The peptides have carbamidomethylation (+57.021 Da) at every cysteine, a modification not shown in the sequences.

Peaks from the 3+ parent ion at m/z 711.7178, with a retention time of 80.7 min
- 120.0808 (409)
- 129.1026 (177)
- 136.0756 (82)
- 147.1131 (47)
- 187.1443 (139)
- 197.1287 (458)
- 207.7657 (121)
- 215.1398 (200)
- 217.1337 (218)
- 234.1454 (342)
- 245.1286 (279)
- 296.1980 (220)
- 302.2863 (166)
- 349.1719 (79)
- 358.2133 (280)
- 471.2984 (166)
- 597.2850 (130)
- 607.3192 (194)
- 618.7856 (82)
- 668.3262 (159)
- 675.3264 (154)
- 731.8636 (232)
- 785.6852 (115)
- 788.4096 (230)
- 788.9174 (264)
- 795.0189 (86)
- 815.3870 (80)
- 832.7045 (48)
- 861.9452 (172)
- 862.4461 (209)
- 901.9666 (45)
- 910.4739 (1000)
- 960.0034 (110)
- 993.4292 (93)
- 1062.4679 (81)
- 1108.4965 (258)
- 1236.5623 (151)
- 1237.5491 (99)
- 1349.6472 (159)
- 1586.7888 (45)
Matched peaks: y1 at 147.1131; y2 at 234.1454; y3 at 349.1719; y10 at 1108.4965; y11 at 1236.5623; y11 2+ at 618.7856; y12 at 1349.6472; y12 2+ at 675.3264; y13 2+ at 731.8636; y14 2+ at 788.4096; y15 2+ at 861.9452; y16 2+ at 910.4739; y16 3+ at 607.3192; y17 2+ at 960.0034; b2 at 215.1398; y1-H2O at 129.1026; y16-NH3 2+ at 901.9666; b2-H2O at 197.1287; b3-H2O at 296.1980; a2 at 187.1443; internal-PF-CO at 217.1337; internal-PF at 245.1286; internal-PFL at 358.2133; internal-PFLL at 471.2984; imm. F at 120.0808; y14 2+ iso1 at 788.9174; y15 2+ iso1 at 862.4461
Sequence: LTVPFLLLQGSADRLCDSK
Probability: 99%
Mods: only the fixed ones
Monoisotopic mass: 2132.1300 Da
Precursor error: +0.7 ppm
Matched intensity: 83%

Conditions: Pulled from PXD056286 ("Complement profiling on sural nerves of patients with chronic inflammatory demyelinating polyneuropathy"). The sample is from Homo sapiens. Sample conditions: material: sural nerve. For digestion, trypsin was used. The instrument was Q Exactive HF, and the fragmentation method was HCD.